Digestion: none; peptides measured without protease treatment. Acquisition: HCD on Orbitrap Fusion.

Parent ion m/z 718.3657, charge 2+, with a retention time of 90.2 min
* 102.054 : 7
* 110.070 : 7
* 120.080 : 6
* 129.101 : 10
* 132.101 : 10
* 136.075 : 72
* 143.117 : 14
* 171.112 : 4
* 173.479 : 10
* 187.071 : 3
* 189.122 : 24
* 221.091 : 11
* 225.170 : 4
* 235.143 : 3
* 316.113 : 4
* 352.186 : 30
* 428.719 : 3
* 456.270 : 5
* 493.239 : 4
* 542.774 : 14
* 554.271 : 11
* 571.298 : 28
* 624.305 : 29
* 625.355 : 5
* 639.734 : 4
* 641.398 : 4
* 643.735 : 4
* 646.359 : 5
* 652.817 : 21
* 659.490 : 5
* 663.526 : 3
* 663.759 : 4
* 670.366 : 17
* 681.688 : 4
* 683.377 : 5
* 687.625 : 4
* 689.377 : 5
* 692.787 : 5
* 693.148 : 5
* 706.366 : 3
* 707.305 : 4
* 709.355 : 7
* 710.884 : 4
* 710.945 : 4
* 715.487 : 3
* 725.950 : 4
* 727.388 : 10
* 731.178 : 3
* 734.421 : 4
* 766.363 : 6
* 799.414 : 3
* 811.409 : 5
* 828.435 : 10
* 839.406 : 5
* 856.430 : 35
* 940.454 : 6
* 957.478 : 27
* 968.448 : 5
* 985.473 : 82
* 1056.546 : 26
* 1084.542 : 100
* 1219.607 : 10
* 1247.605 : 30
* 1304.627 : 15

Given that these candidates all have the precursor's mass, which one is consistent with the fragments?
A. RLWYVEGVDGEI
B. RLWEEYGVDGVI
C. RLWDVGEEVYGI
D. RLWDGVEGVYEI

C, namely RLWDVGEEVYGI. b and y ions matched: 4 for A, 4 for B, 18 for C and 8 for D.

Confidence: almost certain, 99%
Peak annotations:
- b9, 1084.542
- b8, 985.473
- immonium Y, 136.075
- b7, 856.430
- y3, 352.186
- b10, 1247.605
- b10 2+, 624.305
- b4, 571.298
- a8, 957.478
- a9, 1056.546
- y2, 189.122
- b11 2+, 652.817
- b5, 670.366
- b11, 1304.627
- b9 2+, 542.774
- b4-NH3, 554.271
- internal-YG, 221.091
- b6, 727.388
- a7, 828.435
- a10, 1219.607
- y1, 132.101
- prec-H2O 2+, 709.355
- immonium E, 102.054
- y7, 766.363
- b8-NH3, 968.448
- b3, 456.270
- b7-NH3, 839.406
- internal-GEE, 316.113
- b8 2+, 493.239
- y2-H2O, 171.112
- b7 2+, 428.719
- internal-GE, 187.071